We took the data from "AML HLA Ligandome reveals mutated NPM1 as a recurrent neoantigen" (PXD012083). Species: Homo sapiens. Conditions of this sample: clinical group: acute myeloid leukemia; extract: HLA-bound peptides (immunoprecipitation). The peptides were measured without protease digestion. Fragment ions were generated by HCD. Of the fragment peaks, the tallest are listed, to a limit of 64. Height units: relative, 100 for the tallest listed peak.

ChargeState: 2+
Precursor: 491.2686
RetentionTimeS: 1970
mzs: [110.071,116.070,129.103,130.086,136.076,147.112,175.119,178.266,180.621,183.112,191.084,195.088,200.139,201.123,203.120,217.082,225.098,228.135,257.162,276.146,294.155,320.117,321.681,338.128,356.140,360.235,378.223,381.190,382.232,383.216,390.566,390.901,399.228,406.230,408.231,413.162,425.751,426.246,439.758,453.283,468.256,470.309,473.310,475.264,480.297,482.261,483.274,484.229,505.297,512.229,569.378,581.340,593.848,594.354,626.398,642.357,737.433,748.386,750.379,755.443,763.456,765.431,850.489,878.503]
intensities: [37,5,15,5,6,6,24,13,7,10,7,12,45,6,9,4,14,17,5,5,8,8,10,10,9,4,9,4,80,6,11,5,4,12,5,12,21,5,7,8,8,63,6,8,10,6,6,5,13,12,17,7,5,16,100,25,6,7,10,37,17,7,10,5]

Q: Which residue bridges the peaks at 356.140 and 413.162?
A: The peaks are 57.022 apart, matching glycine (G) with residue mass 57.021.

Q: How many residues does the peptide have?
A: Its length is 9 residues.

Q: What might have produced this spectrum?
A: MSHGVPVVR
How sure: 99%
Lower-ranked matches: -

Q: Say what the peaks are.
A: 110.07 is imm H, 175.12 is y1, 191.08 is a2, 195.09 is internal HG, 225.10 is internal SH, 257.16 is y2-NH3, 294.16 is internal HGV, 338.13 is b3-H2O, 356.14 is b3, 381.19 is internal SHGV, 382.23 is y7++, 413.16 is b4, 425.75 is y8++, 453.28 is y4-NH3, 470.31 is y4, 482.26 is parent-H2O++, 512.23 is b5, 569.38 is y5, 626.40 is y6, 763.46 is y7, 850.49 is y8